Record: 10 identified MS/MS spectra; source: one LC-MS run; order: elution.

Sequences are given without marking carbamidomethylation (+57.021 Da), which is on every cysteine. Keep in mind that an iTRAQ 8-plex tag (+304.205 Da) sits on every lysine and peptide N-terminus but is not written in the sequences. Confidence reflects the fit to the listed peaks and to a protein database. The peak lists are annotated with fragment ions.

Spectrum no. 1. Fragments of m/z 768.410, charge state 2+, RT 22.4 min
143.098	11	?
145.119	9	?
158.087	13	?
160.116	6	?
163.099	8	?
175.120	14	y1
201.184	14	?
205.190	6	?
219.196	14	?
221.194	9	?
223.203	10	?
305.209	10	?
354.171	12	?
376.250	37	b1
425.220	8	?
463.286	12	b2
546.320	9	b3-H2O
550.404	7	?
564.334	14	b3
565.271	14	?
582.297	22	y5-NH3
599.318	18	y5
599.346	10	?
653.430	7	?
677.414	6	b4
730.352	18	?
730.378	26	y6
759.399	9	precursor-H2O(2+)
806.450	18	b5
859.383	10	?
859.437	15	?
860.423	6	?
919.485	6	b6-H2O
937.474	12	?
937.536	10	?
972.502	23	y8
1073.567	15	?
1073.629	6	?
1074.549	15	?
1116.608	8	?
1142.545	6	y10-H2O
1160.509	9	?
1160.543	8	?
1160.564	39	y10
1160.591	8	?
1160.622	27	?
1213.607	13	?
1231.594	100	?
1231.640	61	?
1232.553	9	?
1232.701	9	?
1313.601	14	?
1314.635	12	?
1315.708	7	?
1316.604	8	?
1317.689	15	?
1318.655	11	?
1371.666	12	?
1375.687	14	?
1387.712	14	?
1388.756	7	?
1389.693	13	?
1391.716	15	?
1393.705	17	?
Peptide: ASTIEMPQQAR [confident, 99%]
Calculated monoisotopic mass: 1534.8080 Da
Protein's organism: Felis catus

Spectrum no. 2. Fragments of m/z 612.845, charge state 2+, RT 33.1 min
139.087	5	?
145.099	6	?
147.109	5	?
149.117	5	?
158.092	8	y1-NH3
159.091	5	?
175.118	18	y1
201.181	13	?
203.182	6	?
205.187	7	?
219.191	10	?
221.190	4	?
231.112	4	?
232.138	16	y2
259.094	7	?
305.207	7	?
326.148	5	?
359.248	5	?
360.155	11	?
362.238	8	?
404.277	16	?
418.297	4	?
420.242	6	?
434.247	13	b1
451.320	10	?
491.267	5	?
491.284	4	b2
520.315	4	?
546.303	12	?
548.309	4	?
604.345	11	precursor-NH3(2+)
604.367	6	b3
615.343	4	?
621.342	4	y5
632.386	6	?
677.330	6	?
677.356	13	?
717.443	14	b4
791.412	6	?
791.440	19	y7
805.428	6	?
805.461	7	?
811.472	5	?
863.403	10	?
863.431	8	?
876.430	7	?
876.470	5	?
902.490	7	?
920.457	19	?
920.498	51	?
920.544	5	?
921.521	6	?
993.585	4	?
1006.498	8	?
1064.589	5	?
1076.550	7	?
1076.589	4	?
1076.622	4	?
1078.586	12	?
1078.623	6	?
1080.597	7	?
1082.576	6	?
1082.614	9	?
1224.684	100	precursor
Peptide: EGLLFEGR [confident, 99%]
Calculated monoisotopic mass: 1223.6817 Da
Protein's organism: Felis catus

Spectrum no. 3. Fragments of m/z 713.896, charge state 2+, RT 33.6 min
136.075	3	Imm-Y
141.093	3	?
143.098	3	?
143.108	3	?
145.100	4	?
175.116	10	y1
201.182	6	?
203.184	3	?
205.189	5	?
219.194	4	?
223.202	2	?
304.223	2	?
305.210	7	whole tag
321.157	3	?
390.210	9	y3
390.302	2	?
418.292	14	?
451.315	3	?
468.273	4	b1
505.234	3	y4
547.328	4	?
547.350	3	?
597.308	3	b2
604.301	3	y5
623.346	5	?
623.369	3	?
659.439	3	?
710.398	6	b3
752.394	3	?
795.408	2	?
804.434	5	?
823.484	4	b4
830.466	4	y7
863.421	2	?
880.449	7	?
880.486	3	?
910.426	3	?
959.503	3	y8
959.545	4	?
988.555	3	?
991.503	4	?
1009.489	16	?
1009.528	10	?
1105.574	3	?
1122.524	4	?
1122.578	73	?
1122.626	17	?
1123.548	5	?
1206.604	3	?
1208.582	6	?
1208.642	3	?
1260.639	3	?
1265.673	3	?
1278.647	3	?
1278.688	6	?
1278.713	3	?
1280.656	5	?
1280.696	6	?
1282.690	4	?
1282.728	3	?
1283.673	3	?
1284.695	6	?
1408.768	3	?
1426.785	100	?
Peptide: YELIVDQSR [fairly confident, 90%]
Calculated monoisotopic mass: 1425.7770 Da
Protein's organism: Felis catus
Another precursor seems to contribute: LEQEIATYR/2 at m/z 713.90, with y5 623.346, y6 752.394, b4 804.434, y7 880.449, b6 988.555, y8 1009.489

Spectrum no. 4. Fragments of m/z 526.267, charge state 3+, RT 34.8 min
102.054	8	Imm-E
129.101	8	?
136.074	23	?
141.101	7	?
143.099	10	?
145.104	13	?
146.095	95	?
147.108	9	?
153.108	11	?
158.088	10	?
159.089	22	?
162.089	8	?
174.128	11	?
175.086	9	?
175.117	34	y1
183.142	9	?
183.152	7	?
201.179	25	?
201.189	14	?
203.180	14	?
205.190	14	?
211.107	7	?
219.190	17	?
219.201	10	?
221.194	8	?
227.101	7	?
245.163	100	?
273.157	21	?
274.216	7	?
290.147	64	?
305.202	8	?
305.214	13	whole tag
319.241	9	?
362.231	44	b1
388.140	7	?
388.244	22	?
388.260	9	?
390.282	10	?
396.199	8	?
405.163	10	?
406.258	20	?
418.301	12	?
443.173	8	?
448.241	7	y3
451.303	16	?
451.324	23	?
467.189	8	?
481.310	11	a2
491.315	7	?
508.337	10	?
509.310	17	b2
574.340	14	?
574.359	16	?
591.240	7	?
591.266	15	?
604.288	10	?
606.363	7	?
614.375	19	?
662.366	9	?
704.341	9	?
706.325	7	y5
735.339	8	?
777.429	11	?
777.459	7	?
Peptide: GFAGSFEELCR [fairly confident, 85%]
Calculated monoisotopic mass: 1575.7658 Da
Protein's organism: Felis catus

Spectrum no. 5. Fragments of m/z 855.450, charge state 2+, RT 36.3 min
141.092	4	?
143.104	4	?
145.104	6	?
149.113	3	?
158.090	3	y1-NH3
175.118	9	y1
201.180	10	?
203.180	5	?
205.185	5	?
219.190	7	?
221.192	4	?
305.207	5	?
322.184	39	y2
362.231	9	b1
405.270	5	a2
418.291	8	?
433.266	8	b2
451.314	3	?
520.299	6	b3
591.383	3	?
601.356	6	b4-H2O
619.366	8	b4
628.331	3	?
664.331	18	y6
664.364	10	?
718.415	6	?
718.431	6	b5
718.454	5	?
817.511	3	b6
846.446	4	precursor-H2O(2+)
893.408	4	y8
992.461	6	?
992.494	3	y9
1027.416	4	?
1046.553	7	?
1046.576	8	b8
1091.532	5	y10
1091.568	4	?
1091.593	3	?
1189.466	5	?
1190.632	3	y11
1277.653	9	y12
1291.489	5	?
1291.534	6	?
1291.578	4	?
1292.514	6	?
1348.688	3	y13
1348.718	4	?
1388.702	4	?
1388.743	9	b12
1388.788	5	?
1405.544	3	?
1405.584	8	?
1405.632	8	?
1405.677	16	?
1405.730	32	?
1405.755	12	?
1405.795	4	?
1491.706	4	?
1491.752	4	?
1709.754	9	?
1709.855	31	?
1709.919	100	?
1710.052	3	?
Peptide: GASVVVNDLGGDFR [fairly confident, 90%]
Calculated monoisotopic mass: 1708.9051 Da
Protein's organism: Felis catus

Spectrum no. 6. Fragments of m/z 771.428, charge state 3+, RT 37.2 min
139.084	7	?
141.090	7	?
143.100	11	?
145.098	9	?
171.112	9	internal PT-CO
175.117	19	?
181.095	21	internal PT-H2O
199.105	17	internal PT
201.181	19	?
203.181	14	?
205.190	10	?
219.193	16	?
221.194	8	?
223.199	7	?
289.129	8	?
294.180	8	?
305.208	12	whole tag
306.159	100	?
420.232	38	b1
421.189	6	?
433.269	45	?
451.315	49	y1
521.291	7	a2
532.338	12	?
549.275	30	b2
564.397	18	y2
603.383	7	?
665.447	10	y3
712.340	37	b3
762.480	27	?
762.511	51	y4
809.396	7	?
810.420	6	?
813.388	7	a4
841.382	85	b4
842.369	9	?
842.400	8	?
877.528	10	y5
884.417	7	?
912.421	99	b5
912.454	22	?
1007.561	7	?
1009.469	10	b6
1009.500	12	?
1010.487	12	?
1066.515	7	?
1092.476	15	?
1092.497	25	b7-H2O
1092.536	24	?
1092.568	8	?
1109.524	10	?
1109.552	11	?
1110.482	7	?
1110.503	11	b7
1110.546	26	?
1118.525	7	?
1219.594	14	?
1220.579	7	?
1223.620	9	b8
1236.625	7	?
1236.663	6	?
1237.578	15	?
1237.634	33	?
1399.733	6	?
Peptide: DEYEAPTIVLDPTIK [confident, 99%]
Calculated monoisotopic mass: 2311.2773 Da
Protein's organism: Felis catus

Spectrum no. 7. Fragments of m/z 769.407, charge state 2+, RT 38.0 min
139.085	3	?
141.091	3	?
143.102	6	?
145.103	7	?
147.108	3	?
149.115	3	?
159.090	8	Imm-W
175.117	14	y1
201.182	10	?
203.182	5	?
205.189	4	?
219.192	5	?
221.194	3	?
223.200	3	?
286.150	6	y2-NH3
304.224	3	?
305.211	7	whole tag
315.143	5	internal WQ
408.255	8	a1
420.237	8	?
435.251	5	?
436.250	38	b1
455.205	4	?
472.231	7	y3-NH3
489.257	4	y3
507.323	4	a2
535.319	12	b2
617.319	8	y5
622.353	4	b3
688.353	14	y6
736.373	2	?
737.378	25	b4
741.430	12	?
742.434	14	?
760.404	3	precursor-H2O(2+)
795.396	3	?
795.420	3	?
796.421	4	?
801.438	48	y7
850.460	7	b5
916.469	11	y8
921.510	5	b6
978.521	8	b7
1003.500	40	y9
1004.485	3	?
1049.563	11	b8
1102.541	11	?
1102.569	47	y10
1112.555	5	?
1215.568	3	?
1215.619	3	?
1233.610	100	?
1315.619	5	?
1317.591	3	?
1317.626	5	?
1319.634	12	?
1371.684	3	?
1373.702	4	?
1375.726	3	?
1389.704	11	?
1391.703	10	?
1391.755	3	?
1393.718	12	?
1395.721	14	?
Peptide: MVSDIAGAWQR [confident, 99%]
Calculated monoisotopic mass: 1536.8026 Da
Protein's organism: Felis catus

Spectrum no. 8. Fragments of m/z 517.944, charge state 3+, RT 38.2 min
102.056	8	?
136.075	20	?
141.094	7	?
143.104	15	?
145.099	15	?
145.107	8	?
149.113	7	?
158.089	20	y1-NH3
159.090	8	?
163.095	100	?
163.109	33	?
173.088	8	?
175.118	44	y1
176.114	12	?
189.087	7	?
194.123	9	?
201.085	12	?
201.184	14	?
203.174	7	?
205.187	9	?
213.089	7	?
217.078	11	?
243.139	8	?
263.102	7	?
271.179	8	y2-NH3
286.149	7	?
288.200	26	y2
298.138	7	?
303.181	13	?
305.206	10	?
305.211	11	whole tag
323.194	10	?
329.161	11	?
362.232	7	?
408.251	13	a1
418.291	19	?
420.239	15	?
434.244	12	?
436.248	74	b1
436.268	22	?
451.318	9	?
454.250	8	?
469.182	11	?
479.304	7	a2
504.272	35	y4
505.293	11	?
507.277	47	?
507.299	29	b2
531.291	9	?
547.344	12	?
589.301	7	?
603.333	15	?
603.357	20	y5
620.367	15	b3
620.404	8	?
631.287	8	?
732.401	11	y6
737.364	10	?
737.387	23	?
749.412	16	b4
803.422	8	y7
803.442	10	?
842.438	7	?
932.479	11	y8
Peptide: MALEAEVSELR [fairly confident, 90%]
Calculated monoisotopic mass: 1550.8281 Da
Protein's organism: Felis catus

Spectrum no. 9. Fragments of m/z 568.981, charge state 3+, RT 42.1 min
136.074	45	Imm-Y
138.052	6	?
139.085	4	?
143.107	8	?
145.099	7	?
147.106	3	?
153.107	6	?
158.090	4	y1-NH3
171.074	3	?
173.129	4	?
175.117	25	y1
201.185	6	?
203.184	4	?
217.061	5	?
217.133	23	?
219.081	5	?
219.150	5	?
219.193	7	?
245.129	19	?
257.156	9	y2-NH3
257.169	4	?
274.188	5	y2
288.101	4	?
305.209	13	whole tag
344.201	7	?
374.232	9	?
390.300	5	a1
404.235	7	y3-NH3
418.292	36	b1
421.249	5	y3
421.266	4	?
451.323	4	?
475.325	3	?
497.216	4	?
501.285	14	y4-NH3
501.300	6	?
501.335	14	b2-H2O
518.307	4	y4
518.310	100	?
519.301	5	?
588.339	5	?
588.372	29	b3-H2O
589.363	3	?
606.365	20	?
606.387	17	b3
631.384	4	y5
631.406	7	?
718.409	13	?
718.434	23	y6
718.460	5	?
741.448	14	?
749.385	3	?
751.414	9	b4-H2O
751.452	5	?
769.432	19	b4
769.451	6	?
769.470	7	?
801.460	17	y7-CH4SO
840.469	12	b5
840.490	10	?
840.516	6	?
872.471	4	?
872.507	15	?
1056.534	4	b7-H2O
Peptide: LTSYAM(+15.99)SIPFVR [confident, 99%]
Calculated monoisotopic mass: 1703.9223 Da
Protein's organism: Felis catus

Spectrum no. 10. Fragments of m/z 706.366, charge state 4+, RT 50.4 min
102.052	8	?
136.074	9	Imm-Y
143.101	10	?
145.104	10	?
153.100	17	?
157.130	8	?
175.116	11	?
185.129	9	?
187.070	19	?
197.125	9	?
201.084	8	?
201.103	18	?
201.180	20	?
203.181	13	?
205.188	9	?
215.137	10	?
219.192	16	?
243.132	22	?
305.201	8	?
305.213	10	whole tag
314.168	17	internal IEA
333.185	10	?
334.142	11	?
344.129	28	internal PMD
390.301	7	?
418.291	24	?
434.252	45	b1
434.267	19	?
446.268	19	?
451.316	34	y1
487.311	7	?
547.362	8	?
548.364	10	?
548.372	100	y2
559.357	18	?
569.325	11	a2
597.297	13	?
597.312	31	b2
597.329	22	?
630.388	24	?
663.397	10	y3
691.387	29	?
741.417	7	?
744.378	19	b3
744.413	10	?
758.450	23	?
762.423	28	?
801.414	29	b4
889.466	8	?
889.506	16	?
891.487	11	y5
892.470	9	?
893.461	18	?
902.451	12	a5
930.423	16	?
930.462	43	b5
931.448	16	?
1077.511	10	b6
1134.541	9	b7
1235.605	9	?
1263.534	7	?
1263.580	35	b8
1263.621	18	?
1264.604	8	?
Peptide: EYFGEFGEIEAIELPMDPK [confident, 99%]
Calculated monoisotopic mass: 2821.4346 Da

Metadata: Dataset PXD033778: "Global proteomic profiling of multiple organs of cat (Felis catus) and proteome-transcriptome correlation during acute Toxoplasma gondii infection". The sample under study is from Felis catus. Experimental condition: time: 7 days post-infection. The protein sample was treated with trypsin for digestion. Which instrument? TripleTOF 5600.